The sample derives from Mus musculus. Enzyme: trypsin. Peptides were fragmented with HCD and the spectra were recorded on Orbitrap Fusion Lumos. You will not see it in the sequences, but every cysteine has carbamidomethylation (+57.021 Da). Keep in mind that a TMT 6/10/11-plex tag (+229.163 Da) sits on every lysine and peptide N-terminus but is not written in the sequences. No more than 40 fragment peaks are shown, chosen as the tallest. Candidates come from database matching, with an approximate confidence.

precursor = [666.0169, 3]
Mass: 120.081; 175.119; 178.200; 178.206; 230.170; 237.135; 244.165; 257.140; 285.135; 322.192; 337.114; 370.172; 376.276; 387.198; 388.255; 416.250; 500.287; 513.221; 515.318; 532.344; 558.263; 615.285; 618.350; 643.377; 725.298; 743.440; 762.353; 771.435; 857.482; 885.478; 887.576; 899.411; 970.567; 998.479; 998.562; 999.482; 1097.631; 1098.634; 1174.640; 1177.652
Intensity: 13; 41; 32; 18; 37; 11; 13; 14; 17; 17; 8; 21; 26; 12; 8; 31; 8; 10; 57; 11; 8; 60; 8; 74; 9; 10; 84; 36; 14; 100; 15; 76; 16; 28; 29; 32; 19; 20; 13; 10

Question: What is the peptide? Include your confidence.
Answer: WVQQNIVHFGGNPDR
P(correct): 0.99

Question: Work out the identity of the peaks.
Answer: imm. F at 120.081, y1 at 175.119, intact tag at 230.170, internal VH at 237.135, internal HF-CO at 257.140, internal HF at 285.135, y3-NH3 at 370.172, y3 at 387.198, a1 at 388.255, b1 at 416.250, b2 at 515.318, y5 at 558.263, y6 at 615.285, b3 at 643.377, a4 at 743.440, y7 at 762.353, b4 at 771.435, a5 at 857.482, b5 at 885.478, y8 at 899.411, a6 at 970.567, y9 at 998.479, b6 at 998.562, y9 M+1 at 999.482, b7 at 1097.631, b7 M+1 at 1098.634

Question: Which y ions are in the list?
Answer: y1, y3, y5, y6, y7, y8 and y9.